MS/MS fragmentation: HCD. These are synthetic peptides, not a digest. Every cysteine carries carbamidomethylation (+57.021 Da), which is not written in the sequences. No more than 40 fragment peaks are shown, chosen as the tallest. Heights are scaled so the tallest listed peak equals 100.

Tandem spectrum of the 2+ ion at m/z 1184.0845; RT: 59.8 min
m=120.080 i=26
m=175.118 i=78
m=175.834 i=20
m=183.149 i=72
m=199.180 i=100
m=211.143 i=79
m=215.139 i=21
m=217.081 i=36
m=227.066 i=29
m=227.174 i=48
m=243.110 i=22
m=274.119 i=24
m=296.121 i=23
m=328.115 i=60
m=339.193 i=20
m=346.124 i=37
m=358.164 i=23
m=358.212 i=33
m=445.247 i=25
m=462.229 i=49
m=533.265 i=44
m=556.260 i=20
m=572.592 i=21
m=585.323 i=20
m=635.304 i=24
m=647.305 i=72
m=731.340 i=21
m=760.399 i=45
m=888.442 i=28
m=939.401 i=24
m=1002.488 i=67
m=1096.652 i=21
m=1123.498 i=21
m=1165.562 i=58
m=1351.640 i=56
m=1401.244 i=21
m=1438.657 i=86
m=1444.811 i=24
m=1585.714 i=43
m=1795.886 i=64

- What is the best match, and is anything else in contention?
  LLEDTPLFSWYNQINASAER, secure

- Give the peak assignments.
  imm. F 120.080; y1 175.118; internal PL-CO 183.149; a2 199.180; internal PL 211.143; internal DT 217.081; b2 227.174; internal SW 274.119; internal EDT 346.124; internal PLF 358.212; y4 462.229; y5 533.265; y6 647.305; y7 760.399; y8 888.442; y9 1002.488; y10 1165.562; y11 1351.640; y12 1438.657; y13 1585.714; y15 1795.886

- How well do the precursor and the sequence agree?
  Calculation gives m/z 1184.0844, hence an error of +0.1 ppm.

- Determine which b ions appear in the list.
  b2.

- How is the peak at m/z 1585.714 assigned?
  That's y13 at m/z 1585.714, in other words the last 13 residues (FSWYNQINASAER), charge 1+.